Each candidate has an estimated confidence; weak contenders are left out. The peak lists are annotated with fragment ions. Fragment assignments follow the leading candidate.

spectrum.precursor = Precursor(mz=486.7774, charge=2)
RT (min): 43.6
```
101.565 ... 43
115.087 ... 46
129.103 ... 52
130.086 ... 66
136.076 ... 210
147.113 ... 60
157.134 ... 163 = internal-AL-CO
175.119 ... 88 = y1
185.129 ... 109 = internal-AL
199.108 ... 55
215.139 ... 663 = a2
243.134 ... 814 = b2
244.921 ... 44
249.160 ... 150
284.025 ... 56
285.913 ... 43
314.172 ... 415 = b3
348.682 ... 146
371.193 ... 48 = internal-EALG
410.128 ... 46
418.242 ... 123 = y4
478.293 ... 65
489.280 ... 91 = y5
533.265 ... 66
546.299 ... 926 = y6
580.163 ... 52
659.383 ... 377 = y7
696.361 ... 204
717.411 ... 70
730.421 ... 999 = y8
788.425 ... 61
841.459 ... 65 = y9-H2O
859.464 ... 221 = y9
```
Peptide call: LEALGATAAR, very strong, 99%
Elemental formula: C41H73N13O14
Monoisotopic mass: 971.5400 Da
Bonds covered: 7 of 9
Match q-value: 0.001
Species: Hypsibius exemplaris
Precursor neutral mass: 971.540 Da
Order taken from the database: T7-A9

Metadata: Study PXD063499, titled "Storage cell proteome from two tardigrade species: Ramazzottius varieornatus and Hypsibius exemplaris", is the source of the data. Organisms in this study: Ramazzottius varieornatus and Hypsibius exemplaris. The sample: material: storage cells; treatment: starved 48 h. The digest was prepared with trypsin. The mass spectrometer used was Orbitrap Exploris 480, with HCD as the fragmentation method.